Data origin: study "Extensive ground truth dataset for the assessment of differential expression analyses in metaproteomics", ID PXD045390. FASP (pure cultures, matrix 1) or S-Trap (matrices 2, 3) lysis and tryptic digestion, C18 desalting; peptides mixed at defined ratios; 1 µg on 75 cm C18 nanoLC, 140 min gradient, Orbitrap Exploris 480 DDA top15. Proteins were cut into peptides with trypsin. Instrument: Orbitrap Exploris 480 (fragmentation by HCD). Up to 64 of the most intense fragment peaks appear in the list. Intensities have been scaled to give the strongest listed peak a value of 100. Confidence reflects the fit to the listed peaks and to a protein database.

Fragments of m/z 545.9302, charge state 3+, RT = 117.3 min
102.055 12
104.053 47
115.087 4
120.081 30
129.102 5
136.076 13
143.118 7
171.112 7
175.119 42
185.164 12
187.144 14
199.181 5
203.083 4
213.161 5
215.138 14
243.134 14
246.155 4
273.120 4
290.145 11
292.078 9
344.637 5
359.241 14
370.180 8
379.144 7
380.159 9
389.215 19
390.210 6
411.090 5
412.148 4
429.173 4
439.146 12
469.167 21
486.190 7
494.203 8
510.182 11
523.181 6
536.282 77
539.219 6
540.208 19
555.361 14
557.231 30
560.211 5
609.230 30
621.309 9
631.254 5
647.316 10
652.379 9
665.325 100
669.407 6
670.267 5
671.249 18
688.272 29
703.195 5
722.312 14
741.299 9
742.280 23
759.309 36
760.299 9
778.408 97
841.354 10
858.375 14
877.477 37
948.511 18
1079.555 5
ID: QGDNAAMAVIEFVDR
Posterior probability: 99%
Could also be: none found
Modified residues: none
Intensity explained: 76%
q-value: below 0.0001
Neutral mass: 1634.769 Da
Stretches of unproven order: Q1-A5
Ions assigned: 102.055 imm. E | 104.053 imm. M | 120.081 imm. F | 143.118 AV-CO internal | 171.112 AV internal | 175.119 y1 | 185.164 VI-CO internal | 203.083 AM internal | 213.161 VI internal | 215.138 IE-CO internal | 243.134 IE internal | 273.120 a3 | 290.145 y2 | 389.215 y3 | 469.167 b5-NH3 | 486.190 b5 | 536.282 y4 | 539.219 b6-H2O | 540.208 b6-NH3 | 557.231 b6 | 647.316 y5-H2O | 665.325 y5 | 670.267 b7-H2O | 671.249 b7-NH3 | 688.272 b7 | 741.299 b8-H2O | 742.280 b8-NH3 | 759.309 b8 | 778.408 y6 | 841.354 b9-NH3 | 858.375 b9 | 877.477 y7 | 948.511 y8 | 1079.555 y9